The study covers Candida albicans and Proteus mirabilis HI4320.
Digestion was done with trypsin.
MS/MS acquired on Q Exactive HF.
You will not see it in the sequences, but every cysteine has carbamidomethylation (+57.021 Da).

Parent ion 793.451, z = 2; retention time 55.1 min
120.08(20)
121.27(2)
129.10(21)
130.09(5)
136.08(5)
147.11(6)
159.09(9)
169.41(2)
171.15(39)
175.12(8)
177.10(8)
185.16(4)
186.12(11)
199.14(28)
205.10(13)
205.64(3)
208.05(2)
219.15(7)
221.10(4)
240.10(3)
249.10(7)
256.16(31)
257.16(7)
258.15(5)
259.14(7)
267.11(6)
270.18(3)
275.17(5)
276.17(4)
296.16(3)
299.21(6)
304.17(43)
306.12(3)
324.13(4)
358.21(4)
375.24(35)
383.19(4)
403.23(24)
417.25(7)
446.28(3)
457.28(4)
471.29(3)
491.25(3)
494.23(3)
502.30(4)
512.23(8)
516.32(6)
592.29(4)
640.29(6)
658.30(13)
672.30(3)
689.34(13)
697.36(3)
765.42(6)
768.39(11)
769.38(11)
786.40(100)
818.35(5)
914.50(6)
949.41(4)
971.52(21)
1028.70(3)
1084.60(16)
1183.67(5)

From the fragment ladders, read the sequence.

Neutral precursor mass: 1584.887 Da, from m/z 793.451 at charge 2+.

In the y series, reading runs from the C-terminus and begins at water plus a proton (19.018):
y1 147.11: +128.09 = K
y2 275.17: +128.06 = Q
y4 491.25: +216.08 = a gap that could be D + T, or E + S
y5 592.29: +101.04 = T
y6 689.34: +97.05 = P
y7 786.40: +97.06 = P
y8 914.50: +128.10 = K
y9 971.52: +57.02 = G
y10 1084.60: +113.08 = L/I
y11 1183.67: +99.07 = V
MH+ exceeds the last y ion by 402.22, corresponding to a stretch that the mass alone does not identify

b-ion series, N-terminus onward, starting at 1.007 (a proton):
b2 199.14: +198.13 = perhaps V + V
b3 256.16: +57.02 = G
b4 403.23: +147.07 = F
b5 502.30: +99.07 = V

Sequence with mass gaps: [198.13 Da]GFVLGKPPT[216.08 Da]QK. L = Leu or Ile.

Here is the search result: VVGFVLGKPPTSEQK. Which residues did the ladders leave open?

The gap of 198.13 is VV, calculated 198.137.
The gap of 216.08 is SE, calculated 216.075.
Whole peptide: calculated 1584.888 Da, measured 1584.887.

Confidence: 0.99
What each peak is:
120.08,immonium F
129.10,y1-H2O
130.09,y1-NH3
147.11,y1
171.15,a2
177.10,internal GF-CO
186.12,internal GK
199.14,b2
205.10,internal GF
256.16,b3
258.15,y2-NH3
270.18,internal VLG
275.17,y2
296.16,internal PPT
299.21,internal LGK
304.17,internal VGF
375.24,a4
383.19,internal PPTS
403.23,b4
417.25,internal GFVL
491.25,y4
502.30,b5
512.23,internal PPTSE
592.29,y5
640.29,internal PPTSEQ
689.34,y6
768.39,y7-H2O
769.38,y7-NH3
786.40,y7
914.50,y8
971.52,y9
1084.60,y10
1183.67,y11